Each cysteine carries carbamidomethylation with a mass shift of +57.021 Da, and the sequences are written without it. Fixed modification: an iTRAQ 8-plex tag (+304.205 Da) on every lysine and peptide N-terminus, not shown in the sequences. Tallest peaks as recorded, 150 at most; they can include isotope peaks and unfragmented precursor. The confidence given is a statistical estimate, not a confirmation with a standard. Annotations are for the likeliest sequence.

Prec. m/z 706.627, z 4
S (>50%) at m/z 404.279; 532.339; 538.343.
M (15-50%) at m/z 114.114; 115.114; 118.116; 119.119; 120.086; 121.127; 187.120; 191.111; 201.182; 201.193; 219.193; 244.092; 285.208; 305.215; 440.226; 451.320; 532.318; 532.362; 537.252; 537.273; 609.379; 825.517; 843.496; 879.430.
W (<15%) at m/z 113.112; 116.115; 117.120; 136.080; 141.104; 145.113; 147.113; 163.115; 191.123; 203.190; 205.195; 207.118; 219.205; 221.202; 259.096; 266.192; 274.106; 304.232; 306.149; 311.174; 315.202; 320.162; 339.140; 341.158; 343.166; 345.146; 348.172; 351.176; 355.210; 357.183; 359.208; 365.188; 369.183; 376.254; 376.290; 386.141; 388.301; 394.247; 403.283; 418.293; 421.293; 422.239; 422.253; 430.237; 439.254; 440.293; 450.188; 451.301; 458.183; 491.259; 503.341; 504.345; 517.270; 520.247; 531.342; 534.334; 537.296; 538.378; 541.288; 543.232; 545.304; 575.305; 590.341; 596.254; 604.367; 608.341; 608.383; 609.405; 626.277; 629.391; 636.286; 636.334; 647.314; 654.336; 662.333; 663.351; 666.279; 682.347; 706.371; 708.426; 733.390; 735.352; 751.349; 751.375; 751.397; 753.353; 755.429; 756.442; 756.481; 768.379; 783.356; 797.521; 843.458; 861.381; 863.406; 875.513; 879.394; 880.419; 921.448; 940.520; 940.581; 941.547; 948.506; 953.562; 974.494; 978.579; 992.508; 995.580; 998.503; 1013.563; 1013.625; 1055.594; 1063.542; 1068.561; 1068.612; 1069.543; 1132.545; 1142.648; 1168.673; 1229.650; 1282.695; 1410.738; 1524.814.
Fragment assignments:
451.320,y1+
538.343,y2+
609.379,y3+
756.442,y4+
843.496,y5+
422.253,y5++
1142.648,y8+
1229.650,y9+
404.279,b1+
532.339,b2+
629.391,b3+
825.517,b5+
953.562,b6+
1068.612,b7+
1282.695,b9+
1410.738,b10+
995.580,y7-H2O+
1524.814,y12-NH3+
708.426,b4-H2O+
376.290,a1+
504.345,a2+
797.521,a5+
422.239,internal-QPPV
636.334,internal-PPVQDV
305.215,whole tag
113.112,tag reporter
114.114,tag reporter
115.114,tag reporter
116.115,tag reporter
117.120,tag reporter
118.116,tag reporter
119.119,tag reporter
Putative peptide: VQPPVQDVDQLASEGLSFASK
Conf.: near certain
Mods: only the fixed ones
Molecular formula: C111[13C]14H203N31[15N]2O40
Bonds covered: 15 of 20
Protein match: monodehydroascorbate reductase (NADH) (Ahy_A02g005596, A0A445E7N6)
Protein positions: 412-432
Organism: Arachis hypogaea

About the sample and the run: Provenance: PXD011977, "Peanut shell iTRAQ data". Organism(s): Arachis hypogaea. Experimental condition: run type: fraction series; material: shell; extract: high-pH reversed-phase peptide fraction; itraq channels: mixed treatment conditions. The protease here was trypsin. Spectrometer: TripleTOF 5600.